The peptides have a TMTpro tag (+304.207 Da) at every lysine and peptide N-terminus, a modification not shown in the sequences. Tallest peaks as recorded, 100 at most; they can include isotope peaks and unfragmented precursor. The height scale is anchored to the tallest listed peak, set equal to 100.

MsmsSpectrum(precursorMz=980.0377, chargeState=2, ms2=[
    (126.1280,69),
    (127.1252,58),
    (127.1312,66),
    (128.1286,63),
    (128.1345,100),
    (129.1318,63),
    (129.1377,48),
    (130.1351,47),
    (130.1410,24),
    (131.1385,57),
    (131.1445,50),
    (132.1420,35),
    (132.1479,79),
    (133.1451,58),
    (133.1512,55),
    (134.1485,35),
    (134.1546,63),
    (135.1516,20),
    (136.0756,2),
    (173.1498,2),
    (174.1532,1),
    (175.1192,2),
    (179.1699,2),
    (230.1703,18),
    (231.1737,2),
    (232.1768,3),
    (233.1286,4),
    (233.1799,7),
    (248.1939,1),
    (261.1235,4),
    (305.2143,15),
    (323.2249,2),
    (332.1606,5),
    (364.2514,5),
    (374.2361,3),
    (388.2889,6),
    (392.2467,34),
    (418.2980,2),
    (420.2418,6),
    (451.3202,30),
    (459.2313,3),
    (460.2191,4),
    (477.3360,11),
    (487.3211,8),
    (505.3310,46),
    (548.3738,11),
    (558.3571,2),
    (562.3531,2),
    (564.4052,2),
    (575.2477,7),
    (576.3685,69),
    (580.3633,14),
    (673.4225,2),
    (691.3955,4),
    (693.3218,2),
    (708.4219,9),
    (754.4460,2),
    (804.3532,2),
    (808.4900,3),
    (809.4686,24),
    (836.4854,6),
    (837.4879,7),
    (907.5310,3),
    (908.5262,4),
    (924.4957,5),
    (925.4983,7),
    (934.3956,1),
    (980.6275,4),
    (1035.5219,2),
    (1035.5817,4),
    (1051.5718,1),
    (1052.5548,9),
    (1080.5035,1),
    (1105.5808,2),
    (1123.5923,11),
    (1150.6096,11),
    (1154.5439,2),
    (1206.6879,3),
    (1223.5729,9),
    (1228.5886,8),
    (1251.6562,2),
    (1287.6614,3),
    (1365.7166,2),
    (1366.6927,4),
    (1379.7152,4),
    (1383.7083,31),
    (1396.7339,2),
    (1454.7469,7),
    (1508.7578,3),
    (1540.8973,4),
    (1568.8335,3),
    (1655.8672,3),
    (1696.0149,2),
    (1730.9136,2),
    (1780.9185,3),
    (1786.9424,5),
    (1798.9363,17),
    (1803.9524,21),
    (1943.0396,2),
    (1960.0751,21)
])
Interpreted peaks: 451.3202 y1 +K, 580.3633 y2 +E, 708.4219 y3 +Q, 809.4686 y4 +T, 924.4957 y5 +D, 1052.5548 y6 +Q, 1123.5923 y7 +A, 1383.7083 y9 +PY, 1454.7469 y10 +A, 392.2467 b1 +S, 505.3310 b2 +L, 576.3685 b3 +A, 673.4225 b4 +P, 836.4854 b5 +Y, 1035.5817 b7 +AQ, 1150.6096 b8 +D, 1251.6562 b9 +T, 1379.7152 b10 +Q, 1508.7578 b11 +E, 562.3531 y2-H2O, 691.3955 y3-NH3, 1035.5219 y6-NH3, 1105.5808 y7-H2O, 1366.6927 y9-NH3, 487.3211 b2-H2O, 558.3571 b3-H2O, 364.2514 a1, 477.3360 a2, 548.3738 a3, 808.4900 a5, 233.1286 int. PY-CO, 261.1235 int. PY, 332.1606 int. APY, 460.2191 int. PYAQ, 575.2477 int. PYAQD, 136.0756 imm(Y), 305.2143 cleaved tag, 126.1280 reporter ion, 127.1252 reporter ion, 127.1312 reporter ion, 128.1286 reporter ion, 128.1345 reporter ion, 129.1318 reporter ion, 129.1377 reporter ion, 130.1351 reporter ion, 130.1410 reporter ion, 131.1385 reporter ion, 131.1445 reporter ion, 132.1420 reporter ion, 132.1479 reporter ion, 133.1451 reporter ion, 133.1512 reporter ion, 134.1485 reporter ion, 134.1546 reporter ion, 135.1516 reporter ion
Possible identities:
#1 SLAPYAQDTQEK, probability 0.99
Modified residues: only the fixed ones
Calculated monoisotopic mass: 1958.0606 Da
Error: +0.1 ppm
Explained intensity: 87%
Backbone bonds with an ion: 11 of 11
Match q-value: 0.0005
Organism: Homo sapiens
Neutral mass: 1958.061 Da

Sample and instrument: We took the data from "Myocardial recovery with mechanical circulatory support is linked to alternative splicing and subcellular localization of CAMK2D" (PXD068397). Organism: Homo sapiens. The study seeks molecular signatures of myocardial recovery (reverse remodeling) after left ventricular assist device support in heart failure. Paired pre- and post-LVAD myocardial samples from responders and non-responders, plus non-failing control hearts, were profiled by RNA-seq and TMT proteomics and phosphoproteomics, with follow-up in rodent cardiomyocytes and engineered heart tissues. Proteins were subjected to digestion with trypsin. Instrument used: Q Exactive HF-X. These are deconvoluted peaks, so an ion of higher charge, the precursor included, can appear at its 1+ m/z.